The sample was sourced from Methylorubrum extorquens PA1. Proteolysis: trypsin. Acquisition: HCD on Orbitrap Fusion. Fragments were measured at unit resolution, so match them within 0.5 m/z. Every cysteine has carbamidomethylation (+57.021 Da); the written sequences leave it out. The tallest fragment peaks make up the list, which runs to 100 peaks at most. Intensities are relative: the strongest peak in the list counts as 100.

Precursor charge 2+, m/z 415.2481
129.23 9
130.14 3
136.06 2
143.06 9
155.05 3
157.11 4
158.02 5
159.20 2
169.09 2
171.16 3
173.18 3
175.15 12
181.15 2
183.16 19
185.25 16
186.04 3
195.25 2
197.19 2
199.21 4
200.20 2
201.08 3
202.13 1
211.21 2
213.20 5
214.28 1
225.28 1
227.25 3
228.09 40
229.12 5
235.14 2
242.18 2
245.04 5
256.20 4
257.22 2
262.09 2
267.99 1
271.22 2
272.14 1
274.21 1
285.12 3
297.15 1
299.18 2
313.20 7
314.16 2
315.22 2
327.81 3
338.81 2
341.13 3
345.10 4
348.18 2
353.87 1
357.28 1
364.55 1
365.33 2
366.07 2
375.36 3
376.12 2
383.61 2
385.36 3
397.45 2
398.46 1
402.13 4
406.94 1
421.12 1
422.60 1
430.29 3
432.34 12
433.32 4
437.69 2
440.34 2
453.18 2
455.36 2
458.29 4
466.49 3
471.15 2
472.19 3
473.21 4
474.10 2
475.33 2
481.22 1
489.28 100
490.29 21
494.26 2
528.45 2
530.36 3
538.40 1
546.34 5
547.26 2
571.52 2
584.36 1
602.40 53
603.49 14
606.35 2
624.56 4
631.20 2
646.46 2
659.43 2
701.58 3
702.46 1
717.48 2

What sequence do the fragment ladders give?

The neutral mass of the precursor (m/z 415.2481, 2+) is 828.482 Da.

The y ions, taken from the C-terminus, build up from water plus a proton (19.018):
y1 175.15: +156.13 = R
y2 262.09: +86.94 = S
y3 375.36: +113.27 = L/I
y4 432.34: +56.98 = G
y5 489.28: +56.94 = G
y6 602.40: +113.12 = L/I
From the final y ion to the full peptide (MH+): 227.09 = possibly A + R, or K/Q + V, or L/I + N

From a start of one proton (1.007), the b ions read from the N-terminal end:
b? 129.23: +128.22 = possibly K/Q, or A + G
b? 228.09: +98.86 = V

From these steps alone: (128.22 Da)VLGGLSR. L = Leu or Ile.

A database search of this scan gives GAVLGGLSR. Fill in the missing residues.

GA accounts for the 128.22 gap (calc. 128.059).
The peptide's calculated mass is 828.482 Da.

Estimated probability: 99%
Fragment annotation:
129.23 b2
157.11 y1-H2O
175.15 y1
228.09 b3
262.09 y2
375.36 y3
432.34 y4
433.32 y4 iso1
489.28 y5
490.29 y5 iso1
602.40 y6
603.49 y6 iso1